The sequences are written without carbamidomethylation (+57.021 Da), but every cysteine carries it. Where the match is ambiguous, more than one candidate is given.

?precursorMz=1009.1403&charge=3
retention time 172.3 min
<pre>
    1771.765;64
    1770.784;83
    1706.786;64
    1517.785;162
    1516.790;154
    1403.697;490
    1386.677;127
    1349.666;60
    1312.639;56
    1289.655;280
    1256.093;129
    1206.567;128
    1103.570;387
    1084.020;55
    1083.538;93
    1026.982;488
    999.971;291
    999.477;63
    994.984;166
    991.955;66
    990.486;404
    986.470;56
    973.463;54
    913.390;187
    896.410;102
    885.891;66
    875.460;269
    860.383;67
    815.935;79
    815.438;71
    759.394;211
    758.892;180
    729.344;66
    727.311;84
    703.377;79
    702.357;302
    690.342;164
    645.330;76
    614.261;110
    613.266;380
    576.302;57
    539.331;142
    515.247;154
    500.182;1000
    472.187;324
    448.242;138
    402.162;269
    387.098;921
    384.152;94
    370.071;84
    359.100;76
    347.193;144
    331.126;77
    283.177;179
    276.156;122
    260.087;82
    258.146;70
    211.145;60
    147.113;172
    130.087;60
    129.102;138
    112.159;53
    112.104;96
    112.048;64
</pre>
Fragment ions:
539.33 → y5
1770.78 → y15
885.89 → y15 2+
1026.98 → y18 2+ +PGK
1206.57 → y21 2+ +DMI
1256.09 → y22 2+ +V
1312.64 → y23 2+ +I
260.09 → b3 +SGD
331.13 → b4 +A
402.16 → b5 +A
515.25 → b6 +I
729.34 → b8 +VD
860.38 → b9 +M
973.46 → b10 +I
1706.79 → y15-CH4SO
994.98 → y18-CH4SO 2+
384.15 → b5-H2O
Possible peptides:
#1 SGDAAIVDMIPGKPM(ox)CVESFSDYPPLGR: fairly confident, 90%
PTMs: oxidation on M15 | Formula: C131H205N33O43S3 | Calculated mass: 3024.4031 Da | Explained intensity: 20% | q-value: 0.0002 | Residues whose order the peaks leave open: S1-D3, P11-K13, P14-Y23, P24-R28

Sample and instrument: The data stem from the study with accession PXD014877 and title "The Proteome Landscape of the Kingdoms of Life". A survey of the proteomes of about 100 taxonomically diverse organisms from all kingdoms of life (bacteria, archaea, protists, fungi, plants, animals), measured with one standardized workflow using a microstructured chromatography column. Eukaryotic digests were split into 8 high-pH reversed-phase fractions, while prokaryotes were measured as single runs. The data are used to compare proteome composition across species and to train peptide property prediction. Recorded for this sample: organism: Gallus gallus; fraction: high-pH fraction 7. Peptides were generated by digestion with trypsin. How were the spectra acquired? On Q Exactive, using HCD.